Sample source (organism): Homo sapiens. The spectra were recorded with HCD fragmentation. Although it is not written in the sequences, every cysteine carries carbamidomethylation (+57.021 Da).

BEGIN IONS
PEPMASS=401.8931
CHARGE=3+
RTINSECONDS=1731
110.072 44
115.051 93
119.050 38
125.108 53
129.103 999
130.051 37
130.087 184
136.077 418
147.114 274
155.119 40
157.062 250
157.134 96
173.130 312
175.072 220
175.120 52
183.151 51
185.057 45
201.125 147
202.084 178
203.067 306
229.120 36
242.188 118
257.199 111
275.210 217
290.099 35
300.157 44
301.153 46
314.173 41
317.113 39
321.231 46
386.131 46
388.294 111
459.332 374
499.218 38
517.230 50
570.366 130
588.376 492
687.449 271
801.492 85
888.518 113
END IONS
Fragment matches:
129.10  y1-H2O+
130.09  y1-NH3+
147.11  y1+
173.13  a2+
175.07  internal SD-CO
185.06  internal SD-H2O
201.13  b2+
202.08  internal SN
203.07  internal SD
229.12  internal VE
242.19  internal LK
257.20  y2-H2O+
275.21  y2+
290.10  internal SDS
300.16  internal VEA
301.15  internal SNV
314.17  internal EAL
317.11  internal DSN
388.29  y3+
459.33  y4+
499.22  b5-H2O+
517.23  b5+
570.37  y5-H2O+
588.38  y5+
687.45  y6+
801.49  y7+
888.52  y8+
Best candidate: LSDSNVEALKK
Confidence: 99%
Other possibilities: n/a
Modified residues: none
Explained intensity: 80%
Protein match: Acetyl-coenzyme A thioesterase (ACOT12, Q8WYK0)
Location: 351-361
Species: Homo sapiens